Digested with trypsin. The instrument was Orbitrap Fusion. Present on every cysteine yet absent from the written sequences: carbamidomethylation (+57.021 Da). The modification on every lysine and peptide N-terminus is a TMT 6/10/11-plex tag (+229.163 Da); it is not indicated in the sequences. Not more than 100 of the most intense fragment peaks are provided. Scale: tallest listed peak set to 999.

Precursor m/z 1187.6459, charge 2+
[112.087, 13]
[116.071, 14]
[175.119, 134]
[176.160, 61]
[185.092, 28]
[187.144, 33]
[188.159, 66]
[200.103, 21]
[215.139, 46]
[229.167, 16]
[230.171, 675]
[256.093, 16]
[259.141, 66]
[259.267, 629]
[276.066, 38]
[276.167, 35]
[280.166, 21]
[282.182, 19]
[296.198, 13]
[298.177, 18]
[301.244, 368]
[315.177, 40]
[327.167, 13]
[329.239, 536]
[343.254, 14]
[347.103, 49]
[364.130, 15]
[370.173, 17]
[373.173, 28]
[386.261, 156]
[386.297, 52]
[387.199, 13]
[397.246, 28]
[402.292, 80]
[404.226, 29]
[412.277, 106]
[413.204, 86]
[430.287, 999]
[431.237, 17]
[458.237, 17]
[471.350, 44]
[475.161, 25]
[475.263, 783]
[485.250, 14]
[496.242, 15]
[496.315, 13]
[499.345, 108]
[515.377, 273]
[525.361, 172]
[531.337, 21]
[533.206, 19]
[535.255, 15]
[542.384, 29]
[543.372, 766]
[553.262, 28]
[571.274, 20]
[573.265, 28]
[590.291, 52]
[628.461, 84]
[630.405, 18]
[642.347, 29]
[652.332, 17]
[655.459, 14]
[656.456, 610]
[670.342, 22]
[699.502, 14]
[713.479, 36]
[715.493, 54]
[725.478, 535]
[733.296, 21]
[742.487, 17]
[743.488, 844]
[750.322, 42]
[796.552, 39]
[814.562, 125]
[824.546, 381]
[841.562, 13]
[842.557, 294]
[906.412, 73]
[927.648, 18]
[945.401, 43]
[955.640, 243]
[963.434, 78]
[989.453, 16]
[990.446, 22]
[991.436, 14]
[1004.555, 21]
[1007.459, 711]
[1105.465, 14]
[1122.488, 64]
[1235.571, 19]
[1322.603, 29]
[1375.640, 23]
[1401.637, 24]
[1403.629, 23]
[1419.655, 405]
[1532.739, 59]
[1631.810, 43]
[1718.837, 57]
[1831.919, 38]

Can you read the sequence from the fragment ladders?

The 2+ precursor at m/z 1187.6459 corresponds to a neutral mass of 2373.277 Da.

In the y series, reading runs from the C-terminus and begins at water plus a proton (19.018):
y1 175.119: +156.101 = R
y2 276.167: +101.048 = T
y3 404.226: +128.059 = Q
y4 475.263: +71.037 = A
y5 590.291: +115.028 = D
y6 750.322: +160.031 = C(+57.02)
y(n) 906.412: +156.090 = a gap (could be R, or G + V, in either order)
y(n) 1007.459: +101.047 = T
y(n) 1122.488: +115.029 = D
y(n) 1235.571: +113.083 = L/I
y(n) 1322.603: +87.032 = S
y(n) 1419.655: +97.052 = P
y(n) 1532.739: +113.084 = L/I
y(n) 1631.810: +99.071 = V
y(n) 1718.837: +87.027 = S
y(n) 1831.919: +113.082 = L/I
Mass difference, last y ion to MH+: 542.37 = a gap (residues unknown)

b ladder as read from the N-terminus, with a proton (1.007) as the base:
b1 329.239: +328.232 = V with the terminal +229.16
b2 430.287: +101.048 = T
b3 543.372: +113.085 = L/I
b4 656.456: +113.084 = L/I
b5 743.488: +87.032 = S
b6 842.557: +99.069 = V
b7 955.640: +113.083 = L/I

These steps get as far as VTLLSVLPSLDT[156.090 Da]CDAQTR, leaving the gaps open. L = Leu or Ile.

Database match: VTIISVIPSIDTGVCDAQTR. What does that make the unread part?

156.090 Da is GV, whose residues add up to 156.090.
The whole peptide comes to 2373.278 Da, against 2373.277 measured.

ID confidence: 0.99
Labelled peaks:
mz,ion
112.087,imm(R-NH3)
175.119,y1
185.092,int. PS
187.144,int. TI-CO
200.103,int. AQ
215.139,int. TI
230.171,cleaved tag
259.141,y2-NH3
276.066,int. CD
276.167,y2
280.166,int. IPS-H2O
298.177,int. IPS
301.244,a1
329.239,b1
347.103,int. CDA
373.173,int. DTGV
387.199,y3-NH3
397.246,int. SVIP
402.292,a2
404.226,y3
412.277,b2-H2O
413.204,int. PSID
430.287,b2
458.237,y4-NH3
475.161,int. CDAQ
475.263,y4
515.377,a3
525.361,b3-H2O
543.372,b3
571.274,int. PSIDTG
573.265,y5-NH3
590.291,y5
628.461,a4
656.456,b4
715.493,a5
725.478,b5-H2O
733.296,y6-NH3
743.488,b5
750.322,y6
814.562,a6
824.546,b6-H2O
842.557,b6
906.412,y8
927.648,a7
955.640,b7
989.453,y9-H2O
1007.459,y9
1105.465,y10-NH3
1122.488,y10
1235.571,y11
1322.603,y12
1401.637,y13-H2O
1419.655,y13
1532.739,y14
1631.810,y15
1718.837,y16
1831.919,y17